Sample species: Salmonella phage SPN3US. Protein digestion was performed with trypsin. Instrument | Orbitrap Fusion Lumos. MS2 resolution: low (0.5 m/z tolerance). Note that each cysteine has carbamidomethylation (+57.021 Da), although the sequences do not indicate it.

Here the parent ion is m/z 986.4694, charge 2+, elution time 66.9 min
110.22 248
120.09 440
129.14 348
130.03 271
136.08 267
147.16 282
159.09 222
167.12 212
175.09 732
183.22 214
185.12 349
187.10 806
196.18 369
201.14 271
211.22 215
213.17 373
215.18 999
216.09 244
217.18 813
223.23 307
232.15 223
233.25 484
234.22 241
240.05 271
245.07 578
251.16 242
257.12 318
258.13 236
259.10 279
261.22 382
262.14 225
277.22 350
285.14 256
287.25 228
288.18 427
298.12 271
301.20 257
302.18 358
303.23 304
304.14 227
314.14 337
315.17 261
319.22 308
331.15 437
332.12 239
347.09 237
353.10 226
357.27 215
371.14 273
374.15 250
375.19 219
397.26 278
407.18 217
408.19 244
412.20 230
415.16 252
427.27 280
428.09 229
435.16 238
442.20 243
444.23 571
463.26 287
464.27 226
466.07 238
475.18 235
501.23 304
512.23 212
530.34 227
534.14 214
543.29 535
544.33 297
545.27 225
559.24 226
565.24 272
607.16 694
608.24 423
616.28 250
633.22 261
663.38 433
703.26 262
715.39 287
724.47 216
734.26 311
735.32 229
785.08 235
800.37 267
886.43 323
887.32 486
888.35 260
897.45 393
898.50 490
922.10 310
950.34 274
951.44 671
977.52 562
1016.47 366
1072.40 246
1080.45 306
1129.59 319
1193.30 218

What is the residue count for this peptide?
The peptide has 18 residues.

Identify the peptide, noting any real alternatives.
1. TLVTNSYIEGDVDM(+15.99)VSGR | confident

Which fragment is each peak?
175.09 y1, 232.15 y2, 319.22 y3, 565.24 y5, 951.44 y9, 1080.45 y10, 215.18 b2, 314.14 b3, 415.16 b4, 616.28 b6, 301.20 y3-H2O, 397.26 b4-H2O, 512.23 b5-NH3, 187.10 a2, 977.52 precursor-H2O 2+, 136.08 imm(Y)

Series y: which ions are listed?
y1, y2, y3, y5, y9 and y10.